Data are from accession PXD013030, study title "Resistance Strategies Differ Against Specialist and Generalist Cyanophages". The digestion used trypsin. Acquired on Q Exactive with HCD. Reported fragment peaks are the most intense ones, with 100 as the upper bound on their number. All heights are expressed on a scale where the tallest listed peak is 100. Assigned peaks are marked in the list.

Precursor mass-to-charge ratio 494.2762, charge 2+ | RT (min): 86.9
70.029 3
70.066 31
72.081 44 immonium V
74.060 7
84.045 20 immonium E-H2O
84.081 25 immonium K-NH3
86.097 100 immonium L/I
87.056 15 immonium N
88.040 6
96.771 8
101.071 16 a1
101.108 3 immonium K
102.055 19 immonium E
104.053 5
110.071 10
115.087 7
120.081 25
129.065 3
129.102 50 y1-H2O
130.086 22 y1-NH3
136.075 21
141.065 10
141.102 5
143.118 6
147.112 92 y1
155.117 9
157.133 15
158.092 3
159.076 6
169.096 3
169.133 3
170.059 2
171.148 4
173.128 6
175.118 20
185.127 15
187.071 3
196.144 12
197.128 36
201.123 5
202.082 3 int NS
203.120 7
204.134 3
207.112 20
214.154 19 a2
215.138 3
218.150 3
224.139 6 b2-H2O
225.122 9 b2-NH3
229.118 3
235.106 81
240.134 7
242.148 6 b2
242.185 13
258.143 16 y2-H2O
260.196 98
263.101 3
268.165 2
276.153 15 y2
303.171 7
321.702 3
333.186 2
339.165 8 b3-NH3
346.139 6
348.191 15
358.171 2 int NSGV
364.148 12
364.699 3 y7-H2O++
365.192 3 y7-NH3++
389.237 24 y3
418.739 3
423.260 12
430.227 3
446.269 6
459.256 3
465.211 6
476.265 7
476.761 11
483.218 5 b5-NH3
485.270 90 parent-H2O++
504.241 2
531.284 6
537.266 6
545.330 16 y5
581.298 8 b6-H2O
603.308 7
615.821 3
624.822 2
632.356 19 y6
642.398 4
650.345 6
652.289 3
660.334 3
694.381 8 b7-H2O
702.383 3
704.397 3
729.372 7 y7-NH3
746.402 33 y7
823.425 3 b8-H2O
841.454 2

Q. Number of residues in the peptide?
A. 9 residues long.

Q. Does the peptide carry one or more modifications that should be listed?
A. No, none.

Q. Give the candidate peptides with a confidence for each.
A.
#1 QLNSGVLEK (confidence 99%)

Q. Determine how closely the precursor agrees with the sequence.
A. The calculated m/z comes out at 494.2771, for an error of -1.8 ppm.